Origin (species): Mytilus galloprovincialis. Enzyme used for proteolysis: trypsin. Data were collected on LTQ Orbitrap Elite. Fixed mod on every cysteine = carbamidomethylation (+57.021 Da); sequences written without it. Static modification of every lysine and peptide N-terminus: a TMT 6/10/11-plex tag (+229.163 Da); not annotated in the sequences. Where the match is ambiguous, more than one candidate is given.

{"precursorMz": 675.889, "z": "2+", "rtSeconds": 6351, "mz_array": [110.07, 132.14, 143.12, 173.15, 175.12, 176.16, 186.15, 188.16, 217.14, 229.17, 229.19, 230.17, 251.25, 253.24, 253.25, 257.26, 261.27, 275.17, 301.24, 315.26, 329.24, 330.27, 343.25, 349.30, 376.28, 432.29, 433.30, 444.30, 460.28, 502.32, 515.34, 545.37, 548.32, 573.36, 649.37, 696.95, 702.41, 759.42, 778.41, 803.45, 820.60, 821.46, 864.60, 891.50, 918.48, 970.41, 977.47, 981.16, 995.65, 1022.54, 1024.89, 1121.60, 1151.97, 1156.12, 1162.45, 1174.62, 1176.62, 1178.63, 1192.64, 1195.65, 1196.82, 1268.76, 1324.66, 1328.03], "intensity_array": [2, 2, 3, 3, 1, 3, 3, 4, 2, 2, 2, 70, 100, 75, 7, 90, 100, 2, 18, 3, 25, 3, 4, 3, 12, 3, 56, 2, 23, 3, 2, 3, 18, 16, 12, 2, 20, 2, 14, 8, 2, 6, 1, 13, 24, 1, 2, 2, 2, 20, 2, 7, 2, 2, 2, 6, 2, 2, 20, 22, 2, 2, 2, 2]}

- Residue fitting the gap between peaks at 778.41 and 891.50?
  The gap is 113.09, which matches leucine or isoleucine (L/I), residue mass 113.08.

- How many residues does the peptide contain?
  8 amino acid residues.

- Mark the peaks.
  intact tag 230.17; a_1 301.24; b_1 329.24; y_1 376.28; a_2 432.29; y_2 433.30; b_2 460.28; a_3 545.37; y_3 548.32; b_3 573.36; y_4 649.37; b_4 702.41; y_5 778.41; b_5 803.45; y_6 891.50; b_6 918.48; y_7 1022.54

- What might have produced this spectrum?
  VMLETN(deam)GK
Conf.: 99%

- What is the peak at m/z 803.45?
  The peak at m/z 803.45 is the ion b_5, which here means the first 5 residues (VMLET), charge 1+.

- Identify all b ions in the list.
  b1, b2, b3, b4, b5 and b6.

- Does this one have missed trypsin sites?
  There are none.

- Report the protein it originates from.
  Prostaglandin reductase 1 (MGAL_10B049295, A0A8B6GK88), residues 52 to 59.